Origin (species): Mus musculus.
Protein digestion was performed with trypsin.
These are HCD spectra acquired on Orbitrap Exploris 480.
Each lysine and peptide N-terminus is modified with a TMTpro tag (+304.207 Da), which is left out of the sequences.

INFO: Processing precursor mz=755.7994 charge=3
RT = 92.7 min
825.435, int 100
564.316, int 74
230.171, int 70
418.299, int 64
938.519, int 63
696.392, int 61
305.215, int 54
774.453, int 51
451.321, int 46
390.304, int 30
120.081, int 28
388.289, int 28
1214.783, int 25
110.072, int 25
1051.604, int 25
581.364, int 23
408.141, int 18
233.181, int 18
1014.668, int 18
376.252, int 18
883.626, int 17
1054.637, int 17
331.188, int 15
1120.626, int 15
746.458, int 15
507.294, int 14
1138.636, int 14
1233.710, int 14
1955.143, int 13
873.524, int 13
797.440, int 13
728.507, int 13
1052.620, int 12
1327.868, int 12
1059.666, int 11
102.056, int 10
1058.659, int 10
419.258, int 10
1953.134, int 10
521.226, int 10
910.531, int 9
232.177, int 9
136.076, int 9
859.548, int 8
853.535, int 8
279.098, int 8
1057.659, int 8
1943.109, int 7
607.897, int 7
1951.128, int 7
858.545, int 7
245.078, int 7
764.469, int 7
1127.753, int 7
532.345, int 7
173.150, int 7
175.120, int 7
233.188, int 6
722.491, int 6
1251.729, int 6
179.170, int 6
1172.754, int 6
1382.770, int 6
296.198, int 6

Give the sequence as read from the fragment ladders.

Since the precursor at m/z 755.7994 has charge 3+, its neutral mass is 2264.376 Da.

y ions, from the C-terminus, starting at water plus a proton (19.018):
y1 451.321: +432.303 = K(+304.21)
y2 883.626: +432.305 = K(+304.21)
y3 1014.668: +131.042 = M
y4 1127.753: +113.085 = L/I
y5 1214.783: +87.030 = S
y6 1327.868: +113.085 = L/I
Intact peptide (MH+) less the final y ion: 937.52 = a gap of unknown composition

b series, read from the N-terminus, starting from a proton (1.007):
b1 418.299: +417.292 = L/I with the terminal +304.21
b2 581.364: +163.065 = Y
b3 696.392: +115.028 = D
b4 825.435: +129.043 = E
b5 938.519: +113.084 = L/I
b6 1051.604: +113.085 = L/I
b7 1138.636: +87.032 = S
b8 1251.729: +113.093 = L/I
b9 1382.770: +131.041 = M
The gap from the last b ion to the whole peptide (MH+, less water) is 864.60, which corresponds to a gap consistent with K(+304.21) + K(+304.21)

Result: LYDEIISLMKK, 2264.364 Da (calculated). The steps do not tell L from I, so the letters chosen there are not shown by the ladders.

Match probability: 99%
Interpreted peaks: [(102.06, "imm(E)"), (136.08, "imm(Y)"), (245.08, "internal DE"), (279.10, "internal YD"), (305.22, "cleaved tag"), (390.30, "a1"), (408.14, "internal YDE"), (418.30, "b1"), (451.32, "y1"), (521.23, "internal YDEI"), (581.36, "b2"), (607.90, "y5++"), (696.39, "b3"), (764.47, "internal SLMK"), (797.44, "a4"), (825.44, "b4"), (883.63, "y2"), (910.53, "a5"), (938.52, "b5"), (1014.67, "y3"), (1051.60, "b6"), (1120.63, "b7-H2O"), (1127.75, "y4"), (1138.64, "b7"), (1214.78, "y5"), (1233.71, "b8-H2O"), (1251.73, "b8"), (1327.87, "y6"), (1382.77, "b9")]